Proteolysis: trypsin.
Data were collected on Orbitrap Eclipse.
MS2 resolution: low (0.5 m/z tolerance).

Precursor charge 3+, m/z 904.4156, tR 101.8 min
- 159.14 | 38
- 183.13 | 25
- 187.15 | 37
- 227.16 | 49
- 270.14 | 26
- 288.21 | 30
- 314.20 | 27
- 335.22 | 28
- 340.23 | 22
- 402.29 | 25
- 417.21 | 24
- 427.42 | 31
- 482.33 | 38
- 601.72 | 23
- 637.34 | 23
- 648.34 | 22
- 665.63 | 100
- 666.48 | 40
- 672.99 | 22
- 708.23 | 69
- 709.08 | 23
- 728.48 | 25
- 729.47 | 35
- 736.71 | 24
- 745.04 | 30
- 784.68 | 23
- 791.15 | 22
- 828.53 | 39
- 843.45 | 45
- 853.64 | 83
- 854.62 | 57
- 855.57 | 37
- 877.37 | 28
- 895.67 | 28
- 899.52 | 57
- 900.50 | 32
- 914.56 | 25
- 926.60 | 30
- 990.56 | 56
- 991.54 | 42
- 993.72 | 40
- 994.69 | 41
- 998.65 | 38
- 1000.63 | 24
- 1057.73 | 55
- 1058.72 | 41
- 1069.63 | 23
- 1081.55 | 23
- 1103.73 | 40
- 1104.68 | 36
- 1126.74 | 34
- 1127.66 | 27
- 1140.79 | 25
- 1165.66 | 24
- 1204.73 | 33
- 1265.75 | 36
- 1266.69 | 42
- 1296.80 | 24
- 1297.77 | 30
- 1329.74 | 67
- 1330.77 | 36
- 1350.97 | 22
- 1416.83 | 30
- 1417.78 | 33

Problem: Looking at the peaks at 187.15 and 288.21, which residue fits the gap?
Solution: The two peaks differ by 101.06; this matches threonine (T), residue mass 101.05.

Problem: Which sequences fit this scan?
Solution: SVTFAC(cam)GDNETLSPELFDM(ox)VFSTK, probability 0.99

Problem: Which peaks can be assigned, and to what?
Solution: 665.63 = y11++ | 1329.74 = y11 | 990.56 = y8 | 843.45 = y7 | 991.54 = y8 iso1 | 1103.73 = y19++ or y9 | 159.14 = a2 | 482.33 = y4 | 187.15 = b2 | 1330.77 = y11 iso1 | 1417.78 = y12 iso1 | 1416.83 = y12 | 288.21 = b3 | 335.22 = y3 | 270.14 = b3-H2O | 728.48 = y6 | 417.21 = b4-H2O | 1081.55 = b10 | 648.34 = b6-H2O or b12++

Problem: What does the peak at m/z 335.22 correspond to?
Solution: Assignment for m/z 335.22: y3, i.e. the last 3 residues (STK), charge 1+.

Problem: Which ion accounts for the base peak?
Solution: Ion y11++ is the peak at m/z 665.63: the last 11 residues (PELFDMVFSTK), charge 2+.

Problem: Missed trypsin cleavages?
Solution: No missed cleavages.